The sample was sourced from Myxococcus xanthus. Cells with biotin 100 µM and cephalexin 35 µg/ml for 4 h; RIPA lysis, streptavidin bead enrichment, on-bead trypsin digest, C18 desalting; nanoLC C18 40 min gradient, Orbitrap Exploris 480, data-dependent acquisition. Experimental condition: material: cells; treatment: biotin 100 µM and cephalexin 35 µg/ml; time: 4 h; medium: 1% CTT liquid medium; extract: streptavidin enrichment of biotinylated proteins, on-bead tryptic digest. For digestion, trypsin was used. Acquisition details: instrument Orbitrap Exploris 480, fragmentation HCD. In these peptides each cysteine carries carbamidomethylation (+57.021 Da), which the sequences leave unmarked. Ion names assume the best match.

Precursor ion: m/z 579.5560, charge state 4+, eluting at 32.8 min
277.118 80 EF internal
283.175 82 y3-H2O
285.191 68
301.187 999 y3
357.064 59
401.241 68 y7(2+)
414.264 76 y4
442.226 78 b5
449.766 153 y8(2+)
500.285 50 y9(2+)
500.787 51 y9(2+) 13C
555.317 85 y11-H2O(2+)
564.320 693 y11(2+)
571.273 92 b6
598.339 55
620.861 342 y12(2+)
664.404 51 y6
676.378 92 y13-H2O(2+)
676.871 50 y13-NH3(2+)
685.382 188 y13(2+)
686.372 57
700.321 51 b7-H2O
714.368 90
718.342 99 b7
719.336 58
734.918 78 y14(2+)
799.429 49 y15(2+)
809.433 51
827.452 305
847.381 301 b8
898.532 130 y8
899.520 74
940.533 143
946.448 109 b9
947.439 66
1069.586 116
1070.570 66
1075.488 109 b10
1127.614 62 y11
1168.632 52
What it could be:
1) AGALEEFEVEIGATPHHIIPGK: 99%
Mods: none | Formula: C105H163N27O32 | Bonds covered: 13 of 21 | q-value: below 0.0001 | Protein match: Uncharacterized protein (MXAN_2098, Q1DAJ7) | Position in protein: 85-106 | Precursor neutral mass: 2314.195 Da